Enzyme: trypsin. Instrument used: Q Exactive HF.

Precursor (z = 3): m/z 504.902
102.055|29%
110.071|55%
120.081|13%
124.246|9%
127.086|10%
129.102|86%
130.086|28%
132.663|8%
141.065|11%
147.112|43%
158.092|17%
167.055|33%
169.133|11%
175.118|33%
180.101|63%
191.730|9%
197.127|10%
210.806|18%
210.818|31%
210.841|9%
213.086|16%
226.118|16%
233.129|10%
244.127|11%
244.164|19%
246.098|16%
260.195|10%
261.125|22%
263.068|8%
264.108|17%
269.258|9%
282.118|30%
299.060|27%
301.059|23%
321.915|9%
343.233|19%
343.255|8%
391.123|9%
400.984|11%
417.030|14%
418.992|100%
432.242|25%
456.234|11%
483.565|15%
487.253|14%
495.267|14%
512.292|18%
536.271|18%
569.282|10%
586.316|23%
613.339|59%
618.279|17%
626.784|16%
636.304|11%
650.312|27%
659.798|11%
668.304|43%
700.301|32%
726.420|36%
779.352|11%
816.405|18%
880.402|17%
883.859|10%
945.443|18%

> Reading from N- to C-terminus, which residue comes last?
Residue: lysine (K).

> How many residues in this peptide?
12 residues.

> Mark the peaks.
- 102.055: imm(E)
- 129.102: y1-H2O
- 130.086: y1-NH3
- 147.112: y1
- 197.127: b2-CH4SO
- 233.129: a2
- 260.195: y2
- 261.125: b2
- 343.233: y3-CH4SO
- 483.565: precursor-CH4SO+++
- 536.271: y4
- 586.316: y5-CH4SO
- 618.279: y10-NH3++
- 626.784: y10++
- 650.312: y5
- 668.304: y11-CH4SO++
- 700.301: y11++
- 779.352: y6
- 816.405: y7-CH4SO
- 880.402: y7
- 945.443: y8-CH4SO

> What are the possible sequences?
LM[Oxidation]DKETENEM[Oxidation]LK, 0.99

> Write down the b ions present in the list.
b2.

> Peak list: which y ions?
y1, y2, y4, y5, y6, y7, y10 and y11.

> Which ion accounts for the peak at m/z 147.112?
m/z 147.112, ion y1, the last residue (K), charge 1+.

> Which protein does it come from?
Major antigen-like (LOC116302485, A0A6P8ILG1, Actinia tenebrosa), residues 129 to 140.